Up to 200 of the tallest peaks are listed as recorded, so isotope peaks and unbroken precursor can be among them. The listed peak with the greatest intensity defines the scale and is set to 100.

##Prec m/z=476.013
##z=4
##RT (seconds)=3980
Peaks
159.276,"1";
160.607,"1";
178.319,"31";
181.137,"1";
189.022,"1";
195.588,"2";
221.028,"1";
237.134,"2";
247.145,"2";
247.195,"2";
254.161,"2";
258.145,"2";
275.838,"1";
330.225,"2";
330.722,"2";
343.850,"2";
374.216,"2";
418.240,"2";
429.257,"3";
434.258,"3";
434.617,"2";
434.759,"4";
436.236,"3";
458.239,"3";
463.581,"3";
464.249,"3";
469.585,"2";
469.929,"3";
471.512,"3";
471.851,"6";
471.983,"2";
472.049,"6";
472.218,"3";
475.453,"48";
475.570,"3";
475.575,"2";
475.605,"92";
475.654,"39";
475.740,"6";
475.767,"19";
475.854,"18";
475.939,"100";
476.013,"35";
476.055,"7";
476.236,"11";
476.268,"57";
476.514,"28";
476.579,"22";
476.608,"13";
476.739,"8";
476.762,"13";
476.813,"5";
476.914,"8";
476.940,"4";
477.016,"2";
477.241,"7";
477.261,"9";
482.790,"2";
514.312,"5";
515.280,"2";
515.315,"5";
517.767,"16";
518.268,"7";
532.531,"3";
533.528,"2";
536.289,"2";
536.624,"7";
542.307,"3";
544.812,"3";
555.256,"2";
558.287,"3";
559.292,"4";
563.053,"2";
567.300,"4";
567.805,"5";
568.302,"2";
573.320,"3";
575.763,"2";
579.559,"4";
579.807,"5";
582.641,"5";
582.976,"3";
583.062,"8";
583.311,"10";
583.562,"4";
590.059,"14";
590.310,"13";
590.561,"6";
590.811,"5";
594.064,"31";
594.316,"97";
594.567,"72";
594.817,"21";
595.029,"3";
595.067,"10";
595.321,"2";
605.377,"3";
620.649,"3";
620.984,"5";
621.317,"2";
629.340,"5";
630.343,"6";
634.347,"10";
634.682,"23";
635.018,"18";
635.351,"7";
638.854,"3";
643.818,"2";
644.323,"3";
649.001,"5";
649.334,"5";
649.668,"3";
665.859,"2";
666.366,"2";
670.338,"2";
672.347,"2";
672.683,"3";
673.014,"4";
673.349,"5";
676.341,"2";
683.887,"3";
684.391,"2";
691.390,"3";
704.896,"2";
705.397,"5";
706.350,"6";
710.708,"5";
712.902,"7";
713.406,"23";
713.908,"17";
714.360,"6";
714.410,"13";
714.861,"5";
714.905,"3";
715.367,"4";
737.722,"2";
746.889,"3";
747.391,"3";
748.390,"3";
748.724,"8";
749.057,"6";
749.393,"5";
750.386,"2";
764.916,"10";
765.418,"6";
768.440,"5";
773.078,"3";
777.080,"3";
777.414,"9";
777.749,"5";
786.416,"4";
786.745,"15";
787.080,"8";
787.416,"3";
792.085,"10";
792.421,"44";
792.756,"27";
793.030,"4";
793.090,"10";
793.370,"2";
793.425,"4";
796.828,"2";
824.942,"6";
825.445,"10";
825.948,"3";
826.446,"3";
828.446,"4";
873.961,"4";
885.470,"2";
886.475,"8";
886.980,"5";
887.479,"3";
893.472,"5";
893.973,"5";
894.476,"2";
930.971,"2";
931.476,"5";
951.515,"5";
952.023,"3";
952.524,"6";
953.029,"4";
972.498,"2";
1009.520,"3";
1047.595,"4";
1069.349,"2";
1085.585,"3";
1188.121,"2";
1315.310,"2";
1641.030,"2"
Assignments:
- 436.236: y8++
- 517.767: y9++
- 567.300: y10++
- 374.216: z3+
- 559.292: z10++
- 676.341: z12++
- 824.942: z15++
- 893.472: z16++
- 237.134: b2+
- 605.377: b6+
- 768.440: b7+
- 434.258: b8++
- 254.161: c2+
- 1047.595: c9+
- 764.916: c14++
- 886.475: c16++
- 747.391: b14-H2O++
- 471.512: precursor-H2O++++
- 476.013: precursor++++
- 634.347: precursor+++
- 476.268: precursor++++ isotope
- 476.514: precursor++++ 2nd isotope
- 518.268: y9++ isotope
- 567.805: y10++ isotope
- 568.302: y10++ 2nd isotope
- 634.682: precursor+++ isotope
- 635.018: precursor+++ 2nd isotope
- 635.351: precursor+++ 3rd isotope
- 765.418: c14++ isotope
- 825.445: z15++ isotope
- 825.948: z15++ 2nd isotope
- 826.446: z15++ 3rd isotope
- 886.980: c16++ isotope
- 887.479: c16++ 2nd isotope
- 893.973: z16++ isotope
- 894.476: z16++ 2nd isotope
Best candidate: VHLLAAYVYSLSHGDKK
P(correct): 90%
Lower-ranked matches: none close
Mods: none; Molecular formula: C88H137N23O24; Matched intensity: 20%; Bonds covered: 9 of 16; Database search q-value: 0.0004; Precursor neutral mass: 1900.023 Da

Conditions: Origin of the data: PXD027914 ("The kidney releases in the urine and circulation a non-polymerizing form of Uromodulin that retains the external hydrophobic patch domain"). Peptides were generated by digestion with trypsin. The spectra were recorded with EThcD fragmentation.